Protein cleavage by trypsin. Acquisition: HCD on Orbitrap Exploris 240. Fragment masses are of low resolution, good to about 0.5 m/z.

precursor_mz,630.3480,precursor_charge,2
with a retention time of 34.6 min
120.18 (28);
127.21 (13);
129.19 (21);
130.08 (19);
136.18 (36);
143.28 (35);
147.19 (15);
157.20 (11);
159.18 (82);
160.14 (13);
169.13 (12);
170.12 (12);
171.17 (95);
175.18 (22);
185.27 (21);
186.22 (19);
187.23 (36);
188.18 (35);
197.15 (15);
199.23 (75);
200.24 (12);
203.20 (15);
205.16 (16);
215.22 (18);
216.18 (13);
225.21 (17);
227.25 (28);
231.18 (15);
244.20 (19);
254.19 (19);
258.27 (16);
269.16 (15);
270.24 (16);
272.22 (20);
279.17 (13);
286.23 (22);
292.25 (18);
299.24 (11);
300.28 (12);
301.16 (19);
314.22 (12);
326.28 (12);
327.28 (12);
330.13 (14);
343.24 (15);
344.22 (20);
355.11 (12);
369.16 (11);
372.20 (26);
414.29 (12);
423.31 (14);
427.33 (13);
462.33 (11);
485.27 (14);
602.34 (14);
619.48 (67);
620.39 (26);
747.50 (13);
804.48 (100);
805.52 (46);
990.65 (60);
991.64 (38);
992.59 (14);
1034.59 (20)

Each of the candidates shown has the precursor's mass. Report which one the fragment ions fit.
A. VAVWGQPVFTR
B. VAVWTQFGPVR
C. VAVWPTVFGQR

Choice A, VAVWGQPVFTR. Ion types: b and y; matched: 8 for A, 5 for B and 5 for C.

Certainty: 99%
What each peak is:
175.18  y1
423.31  y3
619.48  y5
747.50  y6
804.48  y7
990.65  y8
171.17  b2
270.24  b3
157.20  y1-18
602.34  y5-17
143.28  a2
120.18  F immonium
159.18  W immonium
620.39  y5 13C
805.52  y7 13C
991.64  y8 13C